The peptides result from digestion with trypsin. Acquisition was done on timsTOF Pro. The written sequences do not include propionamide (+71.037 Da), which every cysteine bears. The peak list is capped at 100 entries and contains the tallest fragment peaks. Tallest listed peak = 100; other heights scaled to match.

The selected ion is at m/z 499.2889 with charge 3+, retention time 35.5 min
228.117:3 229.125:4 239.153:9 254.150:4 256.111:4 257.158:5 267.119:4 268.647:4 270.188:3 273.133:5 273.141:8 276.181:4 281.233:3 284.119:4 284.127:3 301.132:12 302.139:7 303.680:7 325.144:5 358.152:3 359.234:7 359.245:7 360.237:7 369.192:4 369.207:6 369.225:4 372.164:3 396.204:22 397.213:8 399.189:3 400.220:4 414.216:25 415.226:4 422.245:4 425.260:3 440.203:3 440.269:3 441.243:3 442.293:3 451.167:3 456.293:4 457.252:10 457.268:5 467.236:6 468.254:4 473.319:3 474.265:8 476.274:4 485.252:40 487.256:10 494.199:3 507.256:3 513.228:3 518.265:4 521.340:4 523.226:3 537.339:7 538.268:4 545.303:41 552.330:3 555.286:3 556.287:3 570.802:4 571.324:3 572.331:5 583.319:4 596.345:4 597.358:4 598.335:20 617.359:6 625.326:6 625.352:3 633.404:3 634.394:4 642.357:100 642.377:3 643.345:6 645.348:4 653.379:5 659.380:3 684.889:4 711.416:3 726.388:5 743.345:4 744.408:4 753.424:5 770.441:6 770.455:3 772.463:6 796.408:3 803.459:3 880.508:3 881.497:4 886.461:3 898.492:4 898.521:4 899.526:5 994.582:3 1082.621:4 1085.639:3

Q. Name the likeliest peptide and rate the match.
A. HYLAIQKPADLAR [almost certain]

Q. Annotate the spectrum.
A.
y2-NH3 229.125
a2 273.133
int(PAD) 284.127
b2 301.132
y3 359.245
b3-H2O 396.204
b3 414.216
y8-NH3²⁺ 441.243
a4 457.252
b4-H2O 467.236
y4 474.265
b8²⁺ 476.274
b4 485.252
y5 545.303
b5 598.335
y6-NH3 625.326
y6 642.357
b6 726.388
y7-NH3 753.424
y7 770.455
y8-H2O 880.508
y8-NH3 881.497
y8 898.521
y9-NH3 994.582
y10 1082.621